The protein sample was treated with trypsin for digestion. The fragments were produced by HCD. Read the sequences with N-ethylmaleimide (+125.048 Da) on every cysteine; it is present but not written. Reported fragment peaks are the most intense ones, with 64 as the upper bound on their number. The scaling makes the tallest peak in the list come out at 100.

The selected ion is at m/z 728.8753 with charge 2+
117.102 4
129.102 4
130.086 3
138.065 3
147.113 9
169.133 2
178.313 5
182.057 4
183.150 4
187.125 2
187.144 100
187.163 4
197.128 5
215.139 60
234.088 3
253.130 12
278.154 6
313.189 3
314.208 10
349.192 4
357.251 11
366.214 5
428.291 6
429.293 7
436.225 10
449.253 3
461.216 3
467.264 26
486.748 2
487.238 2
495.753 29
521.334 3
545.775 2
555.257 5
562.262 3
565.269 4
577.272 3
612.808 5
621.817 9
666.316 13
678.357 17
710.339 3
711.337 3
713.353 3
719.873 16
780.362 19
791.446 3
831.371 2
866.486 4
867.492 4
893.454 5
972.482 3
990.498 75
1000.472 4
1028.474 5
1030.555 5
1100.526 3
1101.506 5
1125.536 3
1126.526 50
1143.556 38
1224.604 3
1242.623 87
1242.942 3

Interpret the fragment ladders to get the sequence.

In neutral form, the 2+ precursor at m/z 728.8753 has a mass of 1455.736 Da.

y series, reading in from the C-terminus, initial value water plus a proton (19.018):
y1 147.113: +128.095 = K
y2 278.154: +131.041 = M
y3 349.192: +71.038 = A
y4 436.225: +87.033 = S
y5 565.269: +129.044 = E
y6 666.316: +101.047 = T
y7 780.362: +114.046 = N
y8 893.454: +113.092 = L/I
y9 990.498: +97.044 = P
y10 1143.556: +153.058 = H(+15.99)
y11 1242.623: +99.067 = V
Last y ion to whole peptide (MH+): 214.12 = maybe L/I + T; order not shown

The b series is read from the N-terminus and starts from a proton (1.007):
b2 215.139: +214.132 = maybe L/I + T; order not shown
b3 314.208: +99.069 = V
b4 467.264: +153.056 = H(+15.99)
b(n) 791.446: +324.182 = residues not identified by this step

The steps fix [214.132 Da]VH[Oxidation]PLNTESAMK, where a mass stands for residues that they leave open. L stands for leucine or isoleucine, which have the same mass.

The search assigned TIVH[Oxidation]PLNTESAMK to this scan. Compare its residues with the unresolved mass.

TI accounts for the 214.132 gap (calc. 214.132).
Whole peptide: calculated 1455.739 Da, measured 1455.736.

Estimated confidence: 90%
Peak annotations: 147.113: y1; 278.154: y2; 349.192: y3; 436.225: y4; 565.269: y5; 666.316: y6; 780.362: y7; 893.454: y8; 990.498: y9; 495.753: y9^2+; 1143.556: y10; 1242.623: y11; 621.817: y11^2+; 678.357: y12^2+; 215.139: b2; 314.208: b3; 467.264: b4; 791.446: b7; 129.102: y1-H2O; 130.086: y1-NH3; 972.482: y9-H2O; 486.748: y9-H2O^2+; 487.238: y9-NH3^2+; 1125.536: y10-H2O; 1126.526: y10-NH3; 1224.604: y11-H2O; 612.808: y11-H2O^2+; 197.128: b2-H2O; 449.253: b4-H2O; 187.144: a2; 719.873: precursor-H2O^2+; 253.130: int. VH[Oxidation]; 366.214: int. IVH[Oxidation]